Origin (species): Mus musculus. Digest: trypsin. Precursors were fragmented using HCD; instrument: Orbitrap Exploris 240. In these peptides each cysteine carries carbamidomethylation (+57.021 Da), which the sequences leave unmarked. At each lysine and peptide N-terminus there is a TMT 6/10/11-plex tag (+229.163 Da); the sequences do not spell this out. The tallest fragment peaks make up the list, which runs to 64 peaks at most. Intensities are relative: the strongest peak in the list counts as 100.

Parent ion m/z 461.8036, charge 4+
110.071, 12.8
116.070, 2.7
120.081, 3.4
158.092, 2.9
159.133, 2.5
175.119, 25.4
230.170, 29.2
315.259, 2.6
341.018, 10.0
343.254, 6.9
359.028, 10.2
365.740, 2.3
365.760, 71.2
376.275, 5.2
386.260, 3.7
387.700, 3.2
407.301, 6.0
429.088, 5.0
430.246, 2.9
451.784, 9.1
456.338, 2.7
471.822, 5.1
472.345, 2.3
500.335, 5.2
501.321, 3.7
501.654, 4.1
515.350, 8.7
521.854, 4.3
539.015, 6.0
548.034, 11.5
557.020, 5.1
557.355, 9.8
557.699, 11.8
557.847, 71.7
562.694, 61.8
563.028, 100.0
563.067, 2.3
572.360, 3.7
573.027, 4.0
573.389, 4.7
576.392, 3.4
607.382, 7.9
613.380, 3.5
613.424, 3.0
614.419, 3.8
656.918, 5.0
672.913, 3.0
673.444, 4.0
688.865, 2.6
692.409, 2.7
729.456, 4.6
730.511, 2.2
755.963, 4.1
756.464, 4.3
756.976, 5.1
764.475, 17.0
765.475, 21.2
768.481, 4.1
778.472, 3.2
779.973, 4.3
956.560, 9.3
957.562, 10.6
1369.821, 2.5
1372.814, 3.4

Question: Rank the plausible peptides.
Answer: {"LIKEGDVVKR": 0.99}

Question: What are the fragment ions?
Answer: 175.119 is y1 | 730.511 is y4 | 365.760 is y4++ | 451.784 is y6++ | 501.321 is y9+++ | 343.254 is b1 | 456.338 is b2 | 407.301 is b3++ | 471.822 is b4++ | 500.335 is b5++ | 557.847 is b6++ | 607.382 is b7++ | 656.918 is b8++ | 158.092 is y1-NH3 | 515.350 is y2-NH3 | 614.419 is y3-NH3 | 315.259 is a1 | 230.170 is intact tag | 501.654 is y9+++ iso1

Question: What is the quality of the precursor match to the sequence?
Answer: From the calculated m/z, 461.8039, an error of -0.6 ppm follows.

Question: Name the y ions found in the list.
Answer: y1, y4, y6 and y9.